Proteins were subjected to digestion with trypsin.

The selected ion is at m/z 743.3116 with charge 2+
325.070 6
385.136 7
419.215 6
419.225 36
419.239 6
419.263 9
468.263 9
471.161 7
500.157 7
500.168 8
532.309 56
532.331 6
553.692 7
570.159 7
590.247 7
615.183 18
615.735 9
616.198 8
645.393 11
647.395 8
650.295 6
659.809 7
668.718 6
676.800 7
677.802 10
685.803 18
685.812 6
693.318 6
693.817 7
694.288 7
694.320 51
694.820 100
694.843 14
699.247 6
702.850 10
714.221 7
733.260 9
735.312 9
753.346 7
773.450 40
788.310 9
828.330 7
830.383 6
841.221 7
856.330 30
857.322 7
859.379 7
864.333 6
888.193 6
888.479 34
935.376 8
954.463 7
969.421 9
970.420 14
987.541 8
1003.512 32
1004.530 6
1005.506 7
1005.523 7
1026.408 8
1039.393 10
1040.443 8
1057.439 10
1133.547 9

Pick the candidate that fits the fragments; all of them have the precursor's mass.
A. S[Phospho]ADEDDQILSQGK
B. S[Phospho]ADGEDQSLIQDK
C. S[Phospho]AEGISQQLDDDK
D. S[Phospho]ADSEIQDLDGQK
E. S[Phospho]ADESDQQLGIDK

S[Phospho]ADEDDQILSQGK, option A. How many b and y ions does each candidate match? 8 for A, 1 for B, 1 for C, 2 for D and 2 for E.

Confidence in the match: 0.99
Assignments:
ion	m/z
b4-98	385.136
y4	419.225
b5-98	500.157
y5	532.309
y6	645.393
y12^2	659.809
prec-98^2	694.320
y7	773.450
b7	841.221
b8-98	856.330
y8	888.479
b9-98	969.421
y9	1003.512